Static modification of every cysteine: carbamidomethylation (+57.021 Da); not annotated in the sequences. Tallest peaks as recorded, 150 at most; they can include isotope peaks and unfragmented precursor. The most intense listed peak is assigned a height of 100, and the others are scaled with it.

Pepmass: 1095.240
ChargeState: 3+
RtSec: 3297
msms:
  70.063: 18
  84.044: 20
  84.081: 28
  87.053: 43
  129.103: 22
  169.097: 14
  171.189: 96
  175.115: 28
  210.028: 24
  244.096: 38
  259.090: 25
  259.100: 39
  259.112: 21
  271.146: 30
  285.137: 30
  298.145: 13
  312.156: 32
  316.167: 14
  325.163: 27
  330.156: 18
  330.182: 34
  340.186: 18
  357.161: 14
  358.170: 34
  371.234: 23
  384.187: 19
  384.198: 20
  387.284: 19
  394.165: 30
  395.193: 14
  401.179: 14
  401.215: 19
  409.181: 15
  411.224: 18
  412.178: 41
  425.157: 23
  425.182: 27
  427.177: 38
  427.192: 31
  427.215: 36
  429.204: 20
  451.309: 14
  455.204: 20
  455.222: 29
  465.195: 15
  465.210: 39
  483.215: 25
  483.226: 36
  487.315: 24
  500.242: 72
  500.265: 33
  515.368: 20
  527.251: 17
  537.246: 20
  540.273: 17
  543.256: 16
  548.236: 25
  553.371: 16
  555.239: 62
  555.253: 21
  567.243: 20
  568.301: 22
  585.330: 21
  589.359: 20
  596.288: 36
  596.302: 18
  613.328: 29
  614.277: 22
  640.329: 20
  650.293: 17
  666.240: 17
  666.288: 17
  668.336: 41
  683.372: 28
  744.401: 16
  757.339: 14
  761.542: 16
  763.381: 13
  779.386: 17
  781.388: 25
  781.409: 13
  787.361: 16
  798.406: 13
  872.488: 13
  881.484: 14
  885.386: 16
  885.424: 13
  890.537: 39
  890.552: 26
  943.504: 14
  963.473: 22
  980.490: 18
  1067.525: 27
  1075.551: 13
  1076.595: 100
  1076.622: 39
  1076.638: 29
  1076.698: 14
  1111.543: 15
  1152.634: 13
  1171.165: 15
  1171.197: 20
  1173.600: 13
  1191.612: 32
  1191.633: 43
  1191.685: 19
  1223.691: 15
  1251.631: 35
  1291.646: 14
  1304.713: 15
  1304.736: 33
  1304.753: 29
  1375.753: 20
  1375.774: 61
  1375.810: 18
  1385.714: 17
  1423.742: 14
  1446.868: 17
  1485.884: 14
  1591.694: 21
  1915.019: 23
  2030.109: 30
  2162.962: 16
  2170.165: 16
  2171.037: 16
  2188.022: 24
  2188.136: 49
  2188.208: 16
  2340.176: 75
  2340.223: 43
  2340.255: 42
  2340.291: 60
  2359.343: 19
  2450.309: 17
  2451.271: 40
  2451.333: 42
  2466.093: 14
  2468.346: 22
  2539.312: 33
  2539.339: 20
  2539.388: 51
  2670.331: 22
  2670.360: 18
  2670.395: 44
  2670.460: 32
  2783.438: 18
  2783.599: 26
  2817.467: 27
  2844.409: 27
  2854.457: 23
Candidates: {"SGNVAAIMAQPDVDGALIGGAALDADEFVKIVR": "90%"}
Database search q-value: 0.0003
Assignments: imm. P (70.063); imm. E-H2O (84.044); imm. K-NH3 (84.081); y1 (175.115); b3 (259.100); b4 (358.170); a5 (401.215); b5-NH3 (412.178); b5 (429.204); b6-NH3 (483.215); b6 (500.242); y4 (515.368); a7 (585.330); b7-NH3 (596.302); b7 (613.328); y7 (890.552); y9 (1076.622); y10-H2O (1173.600); y10 (1191.633); y11 (1304.736); y12 (1375.753); y20 (2030.109); y24-H2O (2451.271)

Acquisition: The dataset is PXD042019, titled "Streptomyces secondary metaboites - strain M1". Origin (species): Streptomyces globisporus. Sample details: strain: M1 (rhizosphere isolate); material: mycelium (intracellular proteins); time: 3 days; extract: tryptic/Lys-C peptides of TCA-precipitated protein. Protease for the digest: trypsin. Instrument: TripleTOF 5600.